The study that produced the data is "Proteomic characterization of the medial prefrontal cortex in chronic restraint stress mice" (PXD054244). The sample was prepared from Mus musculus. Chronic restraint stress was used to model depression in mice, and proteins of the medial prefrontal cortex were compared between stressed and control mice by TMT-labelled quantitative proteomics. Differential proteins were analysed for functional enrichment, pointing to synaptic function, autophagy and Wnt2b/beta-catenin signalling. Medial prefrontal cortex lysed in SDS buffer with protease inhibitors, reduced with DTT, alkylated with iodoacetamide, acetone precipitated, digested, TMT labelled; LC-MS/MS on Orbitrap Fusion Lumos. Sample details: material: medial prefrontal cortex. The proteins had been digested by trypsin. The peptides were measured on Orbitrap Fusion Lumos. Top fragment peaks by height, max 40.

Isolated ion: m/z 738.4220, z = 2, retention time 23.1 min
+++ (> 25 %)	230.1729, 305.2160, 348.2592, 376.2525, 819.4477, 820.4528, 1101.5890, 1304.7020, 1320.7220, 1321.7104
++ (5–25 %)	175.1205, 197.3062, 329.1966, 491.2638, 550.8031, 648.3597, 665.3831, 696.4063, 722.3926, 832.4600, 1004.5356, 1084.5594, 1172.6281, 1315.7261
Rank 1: [TMTpro]-APPSPGPPAAPGR
Estimated probability: 99%
PTMs: a TMTpro tag on the N-terminus
Monoisotopic mass: 1474.8217 Da
Precursor mass error: +5.2 ppm
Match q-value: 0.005
From protein: Microtubule cross-linking factor 1 (Mtcl1, Q3UHU5)
Protein's organism: Mus musculus
Measured neutral mass: 1474.829 Da
Order not shown by the fragments: P2-S4, P7-A10, P11-G12
Assigned peaks:
175.1205 → y(1)
329.1966 → y(3)
665.3831 → y(7)
722.3926 → y(8)
819.4477 → y(9)
550.8031 → y(12)++
376.2525 → b(1)
648.3597 → y(7)-NH3
348.2592 → a(1)
491.2638 → PGPPAA internal
305.2160 → tag ion